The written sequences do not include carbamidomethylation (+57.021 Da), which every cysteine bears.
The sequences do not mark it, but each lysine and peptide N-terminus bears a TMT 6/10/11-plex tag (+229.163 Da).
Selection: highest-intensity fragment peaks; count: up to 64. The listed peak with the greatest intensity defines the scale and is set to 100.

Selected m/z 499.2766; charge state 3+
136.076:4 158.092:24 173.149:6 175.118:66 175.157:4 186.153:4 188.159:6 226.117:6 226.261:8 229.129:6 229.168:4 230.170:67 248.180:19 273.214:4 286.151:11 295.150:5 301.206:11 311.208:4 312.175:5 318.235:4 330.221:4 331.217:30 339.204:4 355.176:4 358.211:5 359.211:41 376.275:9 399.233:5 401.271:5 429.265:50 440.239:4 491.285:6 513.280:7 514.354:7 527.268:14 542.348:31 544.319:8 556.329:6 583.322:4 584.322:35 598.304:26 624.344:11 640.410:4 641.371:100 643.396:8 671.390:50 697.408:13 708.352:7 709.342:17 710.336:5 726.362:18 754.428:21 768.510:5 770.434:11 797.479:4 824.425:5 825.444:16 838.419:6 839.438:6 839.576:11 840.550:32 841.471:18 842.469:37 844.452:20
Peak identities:
- y1, 175.118
- y2, 312.175
- y3, 440.239
- y4, 527.268
- y5, 598.304
- y6, 726.362
- b1, 301.206
- b2, 429.265
- b3, 542.348
- b4, 671.390
- y1-NH3, 158.092
- y2-NH3, 295.150
- y6-H2O, 708.352
- y6-NH3, 709.342
- a1, 273.214
- a2, 401.271
- a3, 514.354
- a4, 643.396
- cleaved tag, 230.170
Match: AQLEVQASQHR (very high)
Formula: C60[13C]4H107N20[15N]O20 | Monoisotopic mass: 1494.8106 Da | Bond coverage: 10 of 10 | Protein: CAP-Gly domain-containing linker protein 2 (CLIP2, Q9UDT6) | Position in protein: 705-715 | Organism: Homo sapiens | Precursor neutral mass: 1494.808 Da | Order taken from the database: none

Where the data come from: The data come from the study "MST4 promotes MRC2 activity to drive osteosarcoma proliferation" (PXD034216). The sample under study is from Homo sapiens. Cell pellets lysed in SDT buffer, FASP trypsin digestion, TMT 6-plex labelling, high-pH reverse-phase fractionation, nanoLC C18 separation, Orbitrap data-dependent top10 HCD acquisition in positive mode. Recorded for this sample: strain: SaOS-2; material: osteosarcoma cells; tmt mix: MST4 overexpression and empty vector control, three replicates each. The protein sample was treated with trypsin for digestion. MS/MS on Orbitrap Fusion, fragmentation by HCD.